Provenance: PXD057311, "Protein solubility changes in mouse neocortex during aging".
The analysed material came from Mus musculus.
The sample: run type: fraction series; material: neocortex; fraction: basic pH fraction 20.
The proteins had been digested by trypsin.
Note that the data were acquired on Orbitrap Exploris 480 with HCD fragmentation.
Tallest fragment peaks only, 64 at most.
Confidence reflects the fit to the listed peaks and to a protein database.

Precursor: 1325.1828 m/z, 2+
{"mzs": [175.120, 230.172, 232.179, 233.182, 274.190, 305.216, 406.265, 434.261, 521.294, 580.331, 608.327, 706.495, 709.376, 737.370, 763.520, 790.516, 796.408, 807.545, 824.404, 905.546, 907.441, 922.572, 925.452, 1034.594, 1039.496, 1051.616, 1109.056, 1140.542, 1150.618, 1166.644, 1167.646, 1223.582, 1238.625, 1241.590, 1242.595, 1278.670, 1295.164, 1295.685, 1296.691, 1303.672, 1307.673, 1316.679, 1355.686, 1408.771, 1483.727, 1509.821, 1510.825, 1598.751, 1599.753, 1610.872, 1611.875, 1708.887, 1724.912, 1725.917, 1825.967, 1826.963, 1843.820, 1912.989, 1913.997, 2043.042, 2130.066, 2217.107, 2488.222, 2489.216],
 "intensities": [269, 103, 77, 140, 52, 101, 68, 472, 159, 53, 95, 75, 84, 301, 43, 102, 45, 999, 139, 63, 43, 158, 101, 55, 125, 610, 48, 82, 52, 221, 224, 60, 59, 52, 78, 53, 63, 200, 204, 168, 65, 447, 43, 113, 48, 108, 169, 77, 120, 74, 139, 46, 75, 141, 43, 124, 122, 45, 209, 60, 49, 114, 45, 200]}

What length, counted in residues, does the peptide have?
The peptide has 18 residues.

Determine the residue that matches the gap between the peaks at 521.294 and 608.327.
Measured gap 87.033 versus residue mass 87.032: a match to serine (S).

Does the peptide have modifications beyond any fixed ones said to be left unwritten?
Yes. Mods: a TMTpro tag on the N-terminus and a TMTpro tag on K16.

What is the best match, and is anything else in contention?
[TMTpro]-ESSESTNTTIEDEDTK[TMTpro]VR, confident

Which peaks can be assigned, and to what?
175.120 is y1, 274.190 is y2, 706.495 is y3, 807.545 is y4, 922.572 is y5, 1051.616 is y6, 1166.644 is y7, 1295.685 is y8, 1408.771 is y9, 1509.821 is y10, 1610.872 is y11, 1724.912 is y12, 1825.967 is y13, 1912.989 is y14, 434.261 is b1, 521.294 is b2, 608.327 is b3, 737.370 is b4, 824.404 is b5, 925.452 is b6, 1039.496 is b7, 1140.542 is b8, 1241.590 is b9, 1483.727 is b11, 1598.751 is b12, 790.516 is y4-NH3, 905.546 is y5-NH3, 1034.594 is y6-NH3, 1278.670 is y8-NH3, 907.441 is b6-H2O, 1223.582 is b9-H2O, 406.265 is a1, 580.331 is a3, 709.376 is a4, 796.408 is a5, 1316.679 is parent-NH3++, 305.216 is cleaved tag, 1167.646 is y7 isotope, 1242.595 is b9 isotope, 1296.691 is y8 isotope, 1510.825 is y10 isotope, 1599.753 is b12 isotope, 1611.875 is y11 isotope, 1725.917 is y12 isotope

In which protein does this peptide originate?
Calcium/calmodulin-dependent protein kinase type II subunit alpha (Camk2a, P11798), residues 329 to 346.

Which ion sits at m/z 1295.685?
m/z 1295.685, ion y8, the last 8 residues (EDEDTKVR), charge 1+.

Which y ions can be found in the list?
y1, y2, y3, y4, y5, y6, y7, y8, y9, y10, y11, y12, y13 and y14.